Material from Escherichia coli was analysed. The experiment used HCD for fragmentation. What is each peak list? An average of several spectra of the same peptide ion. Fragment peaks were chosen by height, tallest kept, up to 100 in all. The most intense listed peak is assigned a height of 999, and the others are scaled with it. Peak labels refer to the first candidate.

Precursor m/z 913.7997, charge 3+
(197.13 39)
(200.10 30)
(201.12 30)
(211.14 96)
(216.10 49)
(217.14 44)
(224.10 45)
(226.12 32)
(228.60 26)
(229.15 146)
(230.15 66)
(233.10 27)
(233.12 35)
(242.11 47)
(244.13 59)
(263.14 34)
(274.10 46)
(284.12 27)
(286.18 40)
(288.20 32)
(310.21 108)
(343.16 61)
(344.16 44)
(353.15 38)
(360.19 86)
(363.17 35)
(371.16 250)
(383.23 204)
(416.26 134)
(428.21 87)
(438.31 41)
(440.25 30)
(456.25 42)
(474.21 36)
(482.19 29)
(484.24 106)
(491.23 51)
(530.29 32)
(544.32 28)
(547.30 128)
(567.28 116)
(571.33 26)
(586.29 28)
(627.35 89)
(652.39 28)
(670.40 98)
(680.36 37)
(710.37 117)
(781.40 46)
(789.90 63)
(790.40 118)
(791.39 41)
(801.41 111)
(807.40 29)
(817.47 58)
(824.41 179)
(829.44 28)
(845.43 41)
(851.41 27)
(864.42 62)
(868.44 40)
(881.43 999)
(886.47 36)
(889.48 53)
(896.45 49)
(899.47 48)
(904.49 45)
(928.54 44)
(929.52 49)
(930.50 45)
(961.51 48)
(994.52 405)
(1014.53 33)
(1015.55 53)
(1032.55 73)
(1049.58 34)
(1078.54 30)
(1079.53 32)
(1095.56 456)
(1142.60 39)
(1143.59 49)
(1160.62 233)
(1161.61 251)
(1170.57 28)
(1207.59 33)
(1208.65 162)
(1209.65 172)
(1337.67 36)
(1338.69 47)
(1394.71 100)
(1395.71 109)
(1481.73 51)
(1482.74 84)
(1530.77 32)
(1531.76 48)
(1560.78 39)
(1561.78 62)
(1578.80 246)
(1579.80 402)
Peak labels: 288.20 y2 +LR; 416.26 y4 +GA; 547.30 y5 +M; 710.37 y6 +Y; 824.41 y7 +N; 881.43 y8 +G; 994.52 y9 +I; 1095.56 y10 +T; 1208.65 y11 +L; 1394.71 y13 +GE; 1481.73 y14 +S; 1578.80 y15 +P; 789.90 y15^2+; 233.10 b2 +MT; 571.33 b5 +KPI; 670.40 b6 +V; 817.47 b7 +F; 904.49 b8 +S; 961.51 b9 +G; 1032.55 b10 +A; 1161.61 b11 +Q(+0.98); 1531.76 b15; 1078.54 y10-NH3; 1560.78 y15-H2O; 1561.78 y15-NH3; 781.40 y15-NH3^2+; 845.43 y16-H2O^2+; 652.39 b6-H2O; 1143.59 b11-H2O; 211.14 PI internal; 216.10 SGA internal; 224.10 PSG-H2O internal; 230.15 TK internal; 242.11 PSG internal; 274.10 SGE internal; 310.21 PIV internal; 363.17 FSGA internal; 371.16 Q(+0.98)PSG internal; 438.31 KPIV internal; 484.24 PSGEL internal; 544.32 PIVFS internal; 790.40 y15^2+ 13C; 1079.53 y10-NH3 13C; 1209.65 y11 13C; 1395.71 y13 13C; 1482.74 y14 13C; 1579.80 y15 13C
ID: MTKPIVFSGAQ(+0.98)PSGELTIGNYMGALR [0.99]
Chemical formula: C121H195N31O37S2; Matched intensity: 68%; Cleavages seen: 19 of 25; Taxon: Escherichia coli